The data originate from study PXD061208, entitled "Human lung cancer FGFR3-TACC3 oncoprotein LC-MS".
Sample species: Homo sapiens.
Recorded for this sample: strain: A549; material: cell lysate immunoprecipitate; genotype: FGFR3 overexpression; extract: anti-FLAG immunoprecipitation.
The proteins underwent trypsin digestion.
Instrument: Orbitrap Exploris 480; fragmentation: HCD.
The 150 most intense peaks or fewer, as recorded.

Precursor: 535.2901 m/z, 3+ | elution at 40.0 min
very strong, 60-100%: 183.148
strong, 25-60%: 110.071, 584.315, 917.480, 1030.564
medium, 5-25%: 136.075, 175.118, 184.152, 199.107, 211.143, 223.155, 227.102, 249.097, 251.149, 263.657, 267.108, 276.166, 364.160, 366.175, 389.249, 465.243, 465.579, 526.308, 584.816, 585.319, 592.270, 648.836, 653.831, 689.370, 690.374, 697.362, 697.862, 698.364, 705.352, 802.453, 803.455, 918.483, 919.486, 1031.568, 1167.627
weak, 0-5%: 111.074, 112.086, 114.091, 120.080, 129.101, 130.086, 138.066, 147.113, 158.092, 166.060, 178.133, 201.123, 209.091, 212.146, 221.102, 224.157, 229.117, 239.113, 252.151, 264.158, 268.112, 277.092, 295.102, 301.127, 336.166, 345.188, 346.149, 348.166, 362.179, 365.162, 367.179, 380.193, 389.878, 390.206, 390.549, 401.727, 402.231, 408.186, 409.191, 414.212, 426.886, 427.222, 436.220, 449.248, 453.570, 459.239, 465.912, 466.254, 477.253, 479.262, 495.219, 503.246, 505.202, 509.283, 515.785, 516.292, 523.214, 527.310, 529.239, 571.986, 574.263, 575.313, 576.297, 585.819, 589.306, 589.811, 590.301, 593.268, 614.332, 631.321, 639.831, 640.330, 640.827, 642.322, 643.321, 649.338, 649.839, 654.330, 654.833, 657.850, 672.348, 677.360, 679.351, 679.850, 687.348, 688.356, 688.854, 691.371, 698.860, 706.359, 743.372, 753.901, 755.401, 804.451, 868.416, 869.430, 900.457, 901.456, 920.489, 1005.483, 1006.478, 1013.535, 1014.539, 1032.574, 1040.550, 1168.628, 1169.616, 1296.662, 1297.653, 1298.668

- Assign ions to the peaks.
  y1 175.118 | y2 276.166 | y3 389.249 | y4 526.308 | y4++ 263.657 | y5 689.370 | y5++ 345.188 | y6 802.453 | y6++ 401.727 | y7 917.480 | y7++ 459.239 | y8 1030.564 | y8++ 515.785 | y9 1167.627 | y9++ 584.315 | y10 1296.662 | y10++ 648.836 | y11++ 697.362 | y11+++ 465.243 | y12++ 753.901 | b2 211.143 | y1-NH3 158.092 | y4-NH3 509.283 | y5-NH3 672.348 | y7-NH3 900.457 | y8-NH3 1013.535 | y9-H2O++ 575.313 | y10-H2O++ 639.831 | y11-H2O++ 688.356 | b8-H2O++ 449.248 | a2 183.148 | PE-CO internal 199.107 | ID-CO internal 201.123 | PE-H2O internal 209.091 | HI-CO internal 223.155 | PE internal 227.102 | ID internal 229.117 | EH-CO internal 239.113 | EH-H2O internal 249.097 | HI internal 251.149 | EH internal 267.108 | YH internal 301.127 | PEH-H2O internal 346.149 | EHI-H2O internal 362.179 | PEH internal 364.160 | HID internal 366.175 | EHI internal 380.193 | IYH internal 414.212 | HIDI internal 479.262 | EHID internal 495.219 | DIYH internal 529.239 | PEHID internal 592.270 | PEHIDI internal 705.352 | immonium H 110.071 | immonium R-NH3 112.086 | immonium Y 136.075 | immonium H iso1 111.074 | a2 iso1 184.152 | b2 iso1 212.146 | HI-CO internal iso1 224.157 | HI internal iso1 252.151 | y4++ iso1 264.158 | EH internal iso1 268.112 | PEH internal iso1 365.162 | HID internal iso1 367.179 | y6++ iso1 402.231 | y11+++ iso1 465.579 | y11+++ iso2 465.912 | y8++ iso1 516.292 | y4 iso1 527.310 | y9++ iso1 584.816 | y9++ iso2 585.319 | y9++ iso3 585.819 | PEHID internal iso1 593.268 | y10-H2O++ iso1 640.330 | y10-H2O++ iso2 640.827 | y10++ iso1 649.338 | y10++ iso2 649.839 | y11-H2O++ iso1 688.854 | y5 iso1 690.374 | y5 iso2 691.371 | y11++ iso1 697.862 | y11++ iso2 698.364 | y11++ iso3 698.860 | PEHIDI internal iso1 706.359 | y6 iso1 803.455 | y7-NH3 iso1 901.456 | y7 iso1 918.483 | y7 iso2 919.486 | y7 iso3 920.489 | y8-NH3 iso1 1014.539 | y8 iso1 1031.568 | y8 iso2 1032.574 | y9 iso1 1168.628

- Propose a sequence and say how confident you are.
  PIPEHIDIYHLTR - firm, 99%